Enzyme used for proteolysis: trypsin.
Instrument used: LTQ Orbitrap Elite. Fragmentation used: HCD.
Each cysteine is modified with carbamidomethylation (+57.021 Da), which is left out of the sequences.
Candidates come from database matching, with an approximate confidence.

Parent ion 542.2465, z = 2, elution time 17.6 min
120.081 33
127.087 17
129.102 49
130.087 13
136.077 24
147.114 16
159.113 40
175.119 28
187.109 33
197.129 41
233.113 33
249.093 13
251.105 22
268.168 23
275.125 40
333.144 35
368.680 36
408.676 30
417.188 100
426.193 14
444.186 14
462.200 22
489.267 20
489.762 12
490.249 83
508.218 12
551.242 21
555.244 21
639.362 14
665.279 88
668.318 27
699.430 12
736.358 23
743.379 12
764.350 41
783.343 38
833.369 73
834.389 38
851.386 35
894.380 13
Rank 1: HHFENVSVD
Certainty: secure, 99%
Theoretical neutral mass: 1082.4781 Da
Error: +0.3 ppm
Intensity explained: 48%
Peaks accounted for:
- y2, 233.113
- b2, 275.125
- b4, 551.242
- b5, 665.279
- b5²⁺, 333.144
- b6, 764.350
- b7, 851.386
- b7²⁺, 426.193
- b7-H2O, 833.369
- b7-H2O²⁺, 417.188
- a6, 736.358
- internal-VS-CO, 159.113
- internal-VS, 187.109
- Imm-F, 120.081